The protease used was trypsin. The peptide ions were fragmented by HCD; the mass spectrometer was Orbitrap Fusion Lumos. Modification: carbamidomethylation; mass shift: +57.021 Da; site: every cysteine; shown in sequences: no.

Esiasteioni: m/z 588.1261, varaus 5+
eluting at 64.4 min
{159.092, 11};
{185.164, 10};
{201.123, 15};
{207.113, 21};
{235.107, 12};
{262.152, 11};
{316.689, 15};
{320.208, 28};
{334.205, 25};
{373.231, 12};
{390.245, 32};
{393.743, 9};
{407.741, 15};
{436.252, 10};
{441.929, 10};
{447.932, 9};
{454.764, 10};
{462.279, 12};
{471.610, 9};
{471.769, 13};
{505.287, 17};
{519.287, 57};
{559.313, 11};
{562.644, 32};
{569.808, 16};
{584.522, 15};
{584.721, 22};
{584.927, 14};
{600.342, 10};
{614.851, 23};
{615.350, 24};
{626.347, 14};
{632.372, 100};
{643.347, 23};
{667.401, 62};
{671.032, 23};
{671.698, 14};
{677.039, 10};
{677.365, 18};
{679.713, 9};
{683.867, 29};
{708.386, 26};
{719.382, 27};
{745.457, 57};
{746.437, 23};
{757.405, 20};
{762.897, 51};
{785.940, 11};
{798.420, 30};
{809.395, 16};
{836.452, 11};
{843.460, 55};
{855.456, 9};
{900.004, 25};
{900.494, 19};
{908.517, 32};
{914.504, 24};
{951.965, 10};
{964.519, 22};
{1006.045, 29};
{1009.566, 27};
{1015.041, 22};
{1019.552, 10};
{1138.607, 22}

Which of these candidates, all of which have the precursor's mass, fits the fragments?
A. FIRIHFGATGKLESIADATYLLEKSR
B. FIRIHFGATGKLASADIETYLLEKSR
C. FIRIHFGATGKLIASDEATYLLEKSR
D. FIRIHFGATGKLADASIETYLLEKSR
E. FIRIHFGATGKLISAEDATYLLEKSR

B

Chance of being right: 99%
Matched peaks: 262.152 -> y2; 316.689 -> y5^2+; 334.205 -> b5^2+; 373.231 -> y6^2+; 390.245 -> y3; 407.741 -> b6^2+; 436.252 -> b7^2+; 447.932 -> b12^3+; 454.764 -> y7^2+; 471.610 -> b13^3+; 471.769 -> b8^2+; 505.287 -> y8^2+; 519.287 -> y4; 562.644 -> b16^3+; 569.808 -> y9^2+; 584.522 -> precursor-H2O^5+; 584.721 -> precursor-NH3^5+; 600.342 -> b17^3+; 614.851 -> b11^2+; 615.350 -> y5-NH3; 626.347 -> y10^2+; 632.372 -> y5; 643.347 -> b18^3+; 667.401 -> b5; 677.039 -> b19^3+; 683.867 -> y11^2+; 708.386 -> y20^3+; 719.382 -> y12^2+; 745.457 -> y6; 757.405 -> y21^3+; 762.897 -> y13^2+; 785.940 -> b15^2+; 798.420 -> y14^2+; 843.460 -> b16^2+; 900.004 -> b17^2+; 908.517 -> y7; 964.519 -> b18^2+; 1006.045 -> b19-H2O^2+; 1009.566 -> y8; 1015.041 -> b19^2+; 1138.607 -> y9